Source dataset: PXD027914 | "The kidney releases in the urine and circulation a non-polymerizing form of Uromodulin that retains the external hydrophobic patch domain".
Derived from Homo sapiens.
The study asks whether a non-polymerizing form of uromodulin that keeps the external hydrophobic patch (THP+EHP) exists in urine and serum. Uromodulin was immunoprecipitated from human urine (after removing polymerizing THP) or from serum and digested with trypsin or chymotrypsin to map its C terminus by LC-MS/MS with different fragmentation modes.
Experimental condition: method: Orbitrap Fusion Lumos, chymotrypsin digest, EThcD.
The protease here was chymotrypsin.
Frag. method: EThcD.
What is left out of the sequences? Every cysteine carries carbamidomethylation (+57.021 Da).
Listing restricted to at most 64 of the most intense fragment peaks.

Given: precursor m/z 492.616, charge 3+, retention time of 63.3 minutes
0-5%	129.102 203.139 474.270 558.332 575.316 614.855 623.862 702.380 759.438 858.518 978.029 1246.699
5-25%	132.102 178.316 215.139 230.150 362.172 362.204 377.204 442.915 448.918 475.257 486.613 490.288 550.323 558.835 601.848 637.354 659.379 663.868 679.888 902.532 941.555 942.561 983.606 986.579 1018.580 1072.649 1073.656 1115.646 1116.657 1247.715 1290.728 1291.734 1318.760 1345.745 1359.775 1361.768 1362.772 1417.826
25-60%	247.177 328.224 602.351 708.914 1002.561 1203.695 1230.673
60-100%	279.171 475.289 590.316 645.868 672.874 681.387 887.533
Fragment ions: 132.10 -> y1 +L, 203.14 -> y2 +A, 377.20 -> y4 +SS, 490.29 -> y5 +I, 1018.58 -> y10, 1246.70 -> y12 +DI, 474.27 -> z5, 575.32 -> z6 +T, 759.44 -> z8 +AI, 887.53 -> z9 +K, 1002.56 -> z10 +D, 1115.65 -> z11 +I, 1230.67 -> z12 +D, 679.89 -> z13++ +K, 230.15 -> b2 +TK, 550.32 -> b10++, 637.35 -> b12++ +SS, 672.87 -> b13++ +A, 247.18 -> c2 +TK, 362.20 -> c3 +D, 475.29 -> c4 +I, 590.32 -> c5 +D, 902.53 -> c8 +KAI, 1116.66 -> c10 +TI, 558.84 -> c10++, 1203.70 -> c11 +S, 602.35 -> c11++, 1290.73 -> c12 +S, 645.87 -> c12++, 1361.77 -> c13 +A, 681.39 -> c13++, 1359.78 -> z13+H, 663.87 -> b13-H2O++, 486.61 -> p-H2O+++, 215.14 -> IT internal, 328.22 -> ITI internal
Interpretation: TKDIDKAITISSAL [high, 99%]
Elemental formula: C64H114N16O23; Calculated monoisotopic mass: 1474.8243 Da; Explained intensity: 72%; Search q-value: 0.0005; From protein: Aldehyde dehydrogenase 1A1 (ALDH1A1, P00352); Position in protein: 434-447; Species: Homo sapiens